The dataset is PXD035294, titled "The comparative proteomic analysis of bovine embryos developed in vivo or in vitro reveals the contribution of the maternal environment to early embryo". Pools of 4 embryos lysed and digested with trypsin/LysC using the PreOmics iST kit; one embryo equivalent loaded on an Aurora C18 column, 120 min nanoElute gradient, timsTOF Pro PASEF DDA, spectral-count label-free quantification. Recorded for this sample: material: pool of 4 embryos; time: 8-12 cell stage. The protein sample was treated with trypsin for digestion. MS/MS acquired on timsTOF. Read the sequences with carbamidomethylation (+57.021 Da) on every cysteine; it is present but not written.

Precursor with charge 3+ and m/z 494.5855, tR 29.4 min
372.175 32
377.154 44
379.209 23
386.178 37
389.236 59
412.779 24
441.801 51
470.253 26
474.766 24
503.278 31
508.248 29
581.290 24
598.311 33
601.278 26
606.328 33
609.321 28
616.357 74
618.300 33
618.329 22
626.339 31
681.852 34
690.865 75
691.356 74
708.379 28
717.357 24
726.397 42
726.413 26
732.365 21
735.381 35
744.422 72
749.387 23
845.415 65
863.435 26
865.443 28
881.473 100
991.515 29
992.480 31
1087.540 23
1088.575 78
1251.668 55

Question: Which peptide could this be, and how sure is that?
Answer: TEELQHQLNLEK [good, 90%]

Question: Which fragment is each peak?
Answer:
881.473  y7
690.865  y11++
616.357  y5
744.422  y6
389.236  y3
1251.668  y10
681.852  y11-H2O++
372.175  int. EEL
503.278  y4
626.339  y10++
508.248  int. ELQH
991.515  y8-H2O
726.413  y6-H2O
601.278  b5

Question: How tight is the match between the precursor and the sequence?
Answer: With a calculated m/z of 494.5913, the error comes to -11.8 ppm.

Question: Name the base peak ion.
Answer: The signal at m/z 881.473 corresponds to y7, namely the last 7 residues (HQLNLEK), charge 1+.

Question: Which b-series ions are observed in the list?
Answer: b5.